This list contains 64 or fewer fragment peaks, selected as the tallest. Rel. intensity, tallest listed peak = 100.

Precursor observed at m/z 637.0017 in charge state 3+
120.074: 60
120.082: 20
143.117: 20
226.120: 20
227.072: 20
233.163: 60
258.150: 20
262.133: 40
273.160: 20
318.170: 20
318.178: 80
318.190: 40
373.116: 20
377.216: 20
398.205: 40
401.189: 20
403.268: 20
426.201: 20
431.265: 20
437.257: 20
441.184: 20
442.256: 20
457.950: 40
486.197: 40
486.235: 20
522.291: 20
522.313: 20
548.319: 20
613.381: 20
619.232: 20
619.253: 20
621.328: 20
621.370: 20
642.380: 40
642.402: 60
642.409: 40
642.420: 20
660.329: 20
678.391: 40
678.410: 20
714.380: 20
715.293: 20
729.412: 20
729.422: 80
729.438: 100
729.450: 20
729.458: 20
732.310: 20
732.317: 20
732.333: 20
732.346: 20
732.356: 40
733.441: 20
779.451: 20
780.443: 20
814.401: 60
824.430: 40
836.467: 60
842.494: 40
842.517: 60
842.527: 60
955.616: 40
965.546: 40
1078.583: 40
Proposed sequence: EM[Oxidation]NIDLVIEGTGVFIDK
Confidence: high, 90%
Cleavages seen: 7 of 16; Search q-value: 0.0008; Taxon: Chlamydomonas reinhardtii; Observed mass: 1907.983 Da
Peak assignments:
120.074: 60 "n/a"
120.082: 20 "immonium F"
143.117: 20 "n/a"
226.120: 20 "n/a"
227.072: 20 "n/a"
233.163: 60 "n/a"
258.150: 20 "n/a"
262.133: 40 "n/a"
273.160: 20 "n/a"
318.170: 20 "n/a"
318.178: 80 "n/a"
318.190: 40 "n/a"
373.116: 20 "b3-H2O"
377.216: 20 "n/a"
398.205: 40 "n/a"
401.189: 20 "n/a"
403.268: 20 "n/a"
426.201: 20 "n/a"
431.265: 20 "n/a"
437.257: 20 "n/a"
441.184: 20 "n/a"
442.256: 20 "n/a"
457.950: 40 "n/a"
486.197: 40 "b4-H2O"
486.235: 20 "n/a"
522.291: 20 "y4"
522.313: 20 "n/a"
548.319: 20 "n/a"
613.381: 20 "n/a"
619.232: 20 "b5"
619.253: 20 "n/a"
621.328: 20 "n/a"
621.370: 20 "y5"
642.380: 40 "n/a"
642.402: 60 "n/a"
642.409: 40 "n/a"
642.420: 20 "n/a"
660.329: 20 "n/a"
678.391: 40 "y6"
678.410: 20 "n/a"
714.380: 20 "n/a"
715.293: 20 "b6-NH3"
729.412: 20 "n/a"
729.422: 80 "n/a"
729.438: 100 "n/a"
729.450: 20 "n/a"
729.458: 20 "n/a"
732.310: 20 "n/a"
732.317: 20 "b6"
732.333: 20 "n/a"
732.346: 20 "n/a"
732.356: 40 "n/a"
733.441: 20 "n/a"
779.451: 20 "n/a"
780.443: 20 "n/a"
814.401: 60 "n/a"
824.430: 40 "n/a"
836.467: 60 "y8"
842.494: 40 "n/a"
842.517: 60 "n/a"
842.527: 60 "n/a"
955.616: 40 "n/a"
965.546: 40 "n/a"
1078.583: 40 "y10"

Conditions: Sampled organism(s): Chlamydomonas reinhardtii. Proteolysis: trypsin. MS used: TripleTOF 5600.